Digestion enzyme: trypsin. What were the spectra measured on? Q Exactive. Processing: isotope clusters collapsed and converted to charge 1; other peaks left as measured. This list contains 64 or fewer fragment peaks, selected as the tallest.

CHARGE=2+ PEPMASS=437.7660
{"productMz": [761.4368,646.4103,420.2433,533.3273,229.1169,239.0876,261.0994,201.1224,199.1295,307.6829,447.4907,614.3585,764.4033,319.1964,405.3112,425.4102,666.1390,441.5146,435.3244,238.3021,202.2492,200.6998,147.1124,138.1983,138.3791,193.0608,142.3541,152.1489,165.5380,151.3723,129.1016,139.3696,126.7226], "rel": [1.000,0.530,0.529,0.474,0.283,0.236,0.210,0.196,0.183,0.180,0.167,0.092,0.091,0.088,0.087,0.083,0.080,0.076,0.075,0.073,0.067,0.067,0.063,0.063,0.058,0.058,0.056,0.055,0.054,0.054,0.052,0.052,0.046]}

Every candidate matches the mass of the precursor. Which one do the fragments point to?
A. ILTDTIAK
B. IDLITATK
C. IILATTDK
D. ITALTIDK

Answer: B, IDLITATK. A count of matched b and y ions gives 2 for A, 7 for B, 2 for C and 2 for D.

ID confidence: 99%
Identified fragments: 129.1016: y1-H2O+; 147.1124: y1+; 201.1224: a2+; 229.1169: b2+; 319.1964: y3+; 420.2433: y4+; 533.3273: y5+; 646.4103: y6+; 761.4368: y7+